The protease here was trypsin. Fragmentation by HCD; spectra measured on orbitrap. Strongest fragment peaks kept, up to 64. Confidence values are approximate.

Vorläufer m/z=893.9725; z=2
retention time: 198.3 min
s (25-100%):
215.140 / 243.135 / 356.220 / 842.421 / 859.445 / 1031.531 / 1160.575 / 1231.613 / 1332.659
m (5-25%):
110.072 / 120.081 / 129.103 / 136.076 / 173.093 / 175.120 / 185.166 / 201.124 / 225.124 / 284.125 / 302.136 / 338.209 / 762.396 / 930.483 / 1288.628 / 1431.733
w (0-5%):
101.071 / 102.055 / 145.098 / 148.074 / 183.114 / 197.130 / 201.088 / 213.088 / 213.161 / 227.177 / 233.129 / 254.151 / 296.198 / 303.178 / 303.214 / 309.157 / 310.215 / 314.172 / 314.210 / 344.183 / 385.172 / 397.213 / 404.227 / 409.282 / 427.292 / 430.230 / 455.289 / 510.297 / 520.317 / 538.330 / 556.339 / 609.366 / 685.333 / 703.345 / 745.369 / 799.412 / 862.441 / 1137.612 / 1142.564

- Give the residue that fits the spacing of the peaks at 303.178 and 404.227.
  Gap 101.049: threonine (T), residue mass 101.048.

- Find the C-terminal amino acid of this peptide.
  Arginine (R)

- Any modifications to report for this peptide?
  No modification to report.

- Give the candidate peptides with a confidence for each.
  1. ELLVTAETAPPNFTQR (0.99)

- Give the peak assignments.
  175.120 [y1]; 303.178 [y2]; 404.227 [y3]; 762.396 [y6]; 859.445 [y7]; 930.483 [y8]; 1031.531 [y9]; 1160.575 [y10]; 1231.613 [y11]; 1332.659 [y12]; 1431.733 [y13]; 243.135 [b2]; 356.220 [b3]; 455.289 [b4]; 556.339 [b5]; 745.369 [y6-NH3]; 842.421 [y7-NH3]; 1142.564 [y10-H2O]; 225.124 [b2-H2O]; 338.209 [b3-H2O]; 538.330 [b5-H2O]; 609.366 [b6-H2O]; 102.055 [a1]; 215.140 [a2]; 427.292 [a4]; 145.098 [internal-TA-CO]; 173.093 [internal-TA]; 183.114 [internal-VT-H2O]; 185.166 [internal-LV-CO]; 201.088 [internal-AE]; 201.124 [internal-VT]; 213.161 [internal-LV]; 227.177 [internal-LL]; 284.125 [internal-TAE-H2O]; 296.198 [internal-LVT-H2O]; 302.136 [internal-TAE]; 309.157 [internal-PPN]; 314.210 [internal-LVT]; 685.333 [internal-PPNFTQ]; 101.071 [immonium Q]; 120.081 [immonium F]

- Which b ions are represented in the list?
  b2, b3, b4 and b5.

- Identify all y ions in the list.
  y1, y2, y3, y6, y7, y8, y9, y10, y11, y12 and y13.

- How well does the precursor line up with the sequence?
  Theory gives m/z 893.9703; the error is then +2.4 ppm.